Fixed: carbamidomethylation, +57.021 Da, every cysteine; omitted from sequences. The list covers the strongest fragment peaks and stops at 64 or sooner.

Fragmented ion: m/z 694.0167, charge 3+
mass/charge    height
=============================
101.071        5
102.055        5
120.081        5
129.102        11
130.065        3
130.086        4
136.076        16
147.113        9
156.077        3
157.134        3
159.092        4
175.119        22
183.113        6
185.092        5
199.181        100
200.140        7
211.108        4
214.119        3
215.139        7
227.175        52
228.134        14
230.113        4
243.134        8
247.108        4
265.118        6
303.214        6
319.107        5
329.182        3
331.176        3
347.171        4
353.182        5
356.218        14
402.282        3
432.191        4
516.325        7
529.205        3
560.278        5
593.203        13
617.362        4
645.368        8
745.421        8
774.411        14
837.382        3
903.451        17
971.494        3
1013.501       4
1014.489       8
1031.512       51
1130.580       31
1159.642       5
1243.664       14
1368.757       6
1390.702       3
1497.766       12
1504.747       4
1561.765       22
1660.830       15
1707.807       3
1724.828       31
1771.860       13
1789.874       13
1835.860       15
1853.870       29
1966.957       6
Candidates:
1. LLEYGNM(+15.99)LVQEQ(+0.98)ENVKR [firm]
Calculated mass: 2079.0307 Da | Precursor error: -1.1 ppm | Share of listed intensity explained: 80% | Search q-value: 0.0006 | Neutral mass: 2079.028 Da
Fragment matches: 199.181 a2; 227.175 b2; 1031.512 y8; 1130.580 y9; 1724.828 y14; 1853.870 y15; 1561.765 y13; 175.119 y1; 903.451 y7; 136.076 imm(Y); 1660.830 y14-CH4SO; 1835.860 y15-H2O; 1243.664 y10; 774.411 y6; 356.218 b3; 228.134 internal-VQ; 1789.874 y15-CH4SO; 1497.766 y13-CH4SO; 645.368 y5; 1014.489 y8-NH3; 243.134 internal-LE; 215.139 internal-LE-CO; 516.325 y4; 200.140 internal-VQ-CO; 1966.957 y16; 303.214 y2; 101.071 imm(Q); 102.055 imm(E); 319.107 internal-GNM(+15.99); 1013.501 y8-H2O; 432.191 internal-GNM(+15.99)L; 1504.747 y12; 1707.807 y14-NH3; 1390.702 y11; 837.382 b7; 214.119 internal-NV; 402.282 y3

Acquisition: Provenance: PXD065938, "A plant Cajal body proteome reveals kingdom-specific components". Organism: Nicotiana benthamiana. The sample: material: leaf; extract: streptavidin-enriched biotinylated proteins; treatment: biotin labelling; method: Q Exactive HF, top7; pooled peak list. Peptides were produced with trypsin as the protease. Fragment peaks have been charge-reduced to 1+ wherever their charge could be determined.